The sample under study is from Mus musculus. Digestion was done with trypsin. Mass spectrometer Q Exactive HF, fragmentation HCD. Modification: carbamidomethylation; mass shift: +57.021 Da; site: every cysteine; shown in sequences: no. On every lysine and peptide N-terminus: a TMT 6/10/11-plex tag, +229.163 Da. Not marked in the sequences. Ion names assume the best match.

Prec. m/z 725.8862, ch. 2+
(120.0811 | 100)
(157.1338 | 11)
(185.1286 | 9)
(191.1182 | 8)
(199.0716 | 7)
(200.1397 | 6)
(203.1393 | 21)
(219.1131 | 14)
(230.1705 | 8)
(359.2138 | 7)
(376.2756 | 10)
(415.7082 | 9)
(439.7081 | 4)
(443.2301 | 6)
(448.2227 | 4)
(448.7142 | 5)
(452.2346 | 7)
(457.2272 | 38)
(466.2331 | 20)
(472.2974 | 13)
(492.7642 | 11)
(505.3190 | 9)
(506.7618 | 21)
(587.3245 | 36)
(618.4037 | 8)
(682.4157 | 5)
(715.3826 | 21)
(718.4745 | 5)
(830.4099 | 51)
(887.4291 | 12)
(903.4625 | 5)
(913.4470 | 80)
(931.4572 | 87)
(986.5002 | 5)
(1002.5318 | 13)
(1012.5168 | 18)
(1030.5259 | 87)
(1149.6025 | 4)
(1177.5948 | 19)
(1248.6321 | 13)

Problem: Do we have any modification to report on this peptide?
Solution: None.

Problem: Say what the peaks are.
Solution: y2 +LA 203.14; b1 +E 359.21; b2 +L 472.30; b3 +D 587.32; b4 +Q 715.38; b5 +D 830.41; b6 +T 931.46; b7 +V 1030.53; b8 +F 1177.59; b9 +A 1248.63; y2-H2O 185.13; b6-H2O 913.45; b7-H2O 1012.52; a6 903.46; a7 1002.53; a8 1149.60; FA-CO internal 191.12; FA internal 219.11; imm(F) 120.08; cleaved tag 230.17

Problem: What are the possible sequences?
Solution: ELDQDTVFALA (near certain)

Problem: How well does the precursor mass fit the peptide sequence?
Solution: Theoretical m/z = 725.8850, thus error = +1.7 ppm.

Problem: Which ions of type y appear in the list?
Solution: y2.

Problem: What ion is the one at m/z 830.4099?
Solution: m/z 830.4099 is assigned as b5, that is, the first 5 residues (ELDQD), charge 1+.